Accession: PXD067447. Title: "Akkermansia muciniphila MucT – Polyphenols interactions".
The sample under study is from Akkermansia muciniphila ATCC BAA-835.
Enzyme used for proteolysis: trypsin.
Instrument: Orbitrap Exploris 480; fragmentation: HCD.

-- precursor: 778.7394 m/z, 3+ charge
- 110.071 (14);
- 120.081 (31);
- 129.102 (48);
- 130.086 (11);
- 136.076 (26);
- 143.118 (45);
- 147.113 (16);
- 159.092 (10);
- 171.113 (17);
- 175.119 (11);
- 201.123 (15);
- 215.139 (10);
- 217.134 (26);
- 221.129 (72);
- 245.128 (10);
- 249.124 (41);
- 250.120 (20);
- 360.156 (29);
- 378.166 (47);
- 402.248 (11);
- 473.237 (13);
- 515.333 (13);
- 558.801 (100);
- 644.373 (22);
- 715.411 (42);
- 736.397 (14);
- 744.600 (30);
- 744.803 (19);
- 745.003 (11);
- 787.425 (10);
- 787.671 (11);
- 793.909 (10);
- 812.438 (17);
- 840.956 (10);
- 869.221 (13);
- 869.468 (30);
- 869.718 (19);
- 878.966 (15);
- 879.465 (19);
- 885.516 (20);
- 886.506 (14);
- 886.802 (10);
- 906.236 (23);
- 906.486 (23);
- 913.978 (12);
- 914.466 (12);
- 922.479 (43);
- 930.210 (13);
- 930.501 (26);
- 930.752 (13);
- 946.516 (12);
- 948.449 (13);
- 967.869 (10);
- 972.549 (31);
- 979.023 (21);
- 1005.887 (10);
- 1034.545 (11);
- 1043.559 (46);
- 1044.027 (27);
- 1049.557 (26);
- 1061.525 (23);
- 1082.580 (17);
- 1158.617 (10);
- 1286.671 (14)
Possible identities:
* TFEISGLDGKNEASGLAELLNR - confident
Molecular formula: C100H164N28O36 | Intensity explained: 43% | Bond coverage: 14 of 21 | Taxon: Akkermansia muciniphila | Neutral mass: 2333.196 Da | Order not fixed by the main ion series: T1-F2, G6-L7, G9-K10, N11-A13, G15-L16, L20-N21
Fragment annotation: 221.129 a_2+, 378.166 b_3+, 143.118 int. GL-CO, 922.479 y_18++, 715.411 y_6+, 249.124 b_2+, 972.549 y_9+, 120.081 F immonium, 360.156 b_3-H2O+, 644.373 y_5+, 979.023 y_19++, 885.516 y_8+, 879.465 y_17++ iso1, 171.113 int. GL, 878.966 y_17++, 201.123 int. IS, 1286.671 y_12+, 736.397 y_14++, 515.333 y_4+, 473.237 b_4-H2O+, 1034.545 y_20-H2O++, 402.248 y_3+, 175.119 y_1+, 793.909 y_15++